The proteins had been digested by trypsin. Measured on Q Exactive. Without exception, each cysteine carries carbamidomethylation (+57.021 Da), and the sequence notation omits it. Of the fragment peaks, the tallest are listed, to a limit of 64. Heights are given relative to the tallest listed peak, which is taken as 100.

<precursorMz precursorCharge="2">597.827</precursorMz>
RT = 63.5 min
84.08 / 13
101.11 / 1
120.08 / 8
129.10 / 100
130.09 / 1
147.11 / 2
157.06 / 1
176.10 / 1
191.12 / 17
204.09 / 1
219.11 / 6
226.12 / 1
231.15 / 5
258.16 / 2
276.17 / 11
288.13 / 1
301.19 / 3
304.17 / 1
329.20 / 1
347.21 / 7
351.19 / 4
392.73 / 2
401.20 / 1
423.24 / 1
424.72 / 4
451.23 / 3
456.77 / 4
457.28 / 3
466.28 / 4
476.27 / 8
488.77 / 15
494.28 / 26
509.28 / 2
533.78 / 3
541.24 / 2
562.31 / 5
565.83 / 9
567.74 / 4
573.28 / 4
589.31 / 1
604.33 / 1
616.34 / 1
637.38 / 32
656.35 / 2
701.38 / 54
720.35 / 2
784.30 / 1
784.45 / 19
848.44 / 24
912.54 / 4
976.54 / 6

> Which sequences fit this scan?
1. AFKFPM[Oxidation]RPGK (99%)

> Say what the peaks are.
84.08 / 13 imm K-NH3
101.11 / 1 imm K
120.08 / 8 imm F
129.10 / 100 y1-H2O
130.09 / 1 y1-NH3
147.11 / 2 y1
157.06 / 1 unassigned
176.10 / 1 unassigned
191.12 / 17 a2
204.09 / 1 unassigned
219.11 / 6 b2
226.12 / 1 unassigned
231.15 / 5 unassigned
258.16 / 2 unassigned
276.17 / 11 int FK
288.13 / 1 unassigned
301.19 / 3 y3
304.17 / 1 unassigned
329.20 / 1 b3-H2O
347.21 / 7 b3
351.19 / 4 y6^2
392.73 / 2 y7-CH4SO^2
401.20 / 1 int PM[Oxidation]R
423.24 / 1 int FKF
424.72 / 4 y7^2
451.23 / 3 unassigned
456.77 / 4 y8-CH4SO^2
457.28 / 3 unassigned
466.28 / 4 a4
476.27 / 8 b4-H2O
488.77 / 15 y8^2
494.28 / 26 b4
509.28 / 2 unassigned
533.78 / 3 unassigned
541.24 / 2 unassigned
562.31 / 5 y9^2
565.83 / 9 parent-CH4SO^2
567.74 / 4 unassigned
573.28 / 4 unassigned
589.31 / 1 parent-NH3^2
604.33 / 1 y5
616.34 / 1 unassigned
637.38 / 32 y6-CH4SO
656.35 / 2 unassigned
701.38 / 54 y6
720.35 / 2 b6-H2O
784.30 / 1 unassigned
784.45 / 19 y7-CH4SO
848.44 / 24 y7
912.54 / 4 y8-CH4SO
976.54 / 6 y8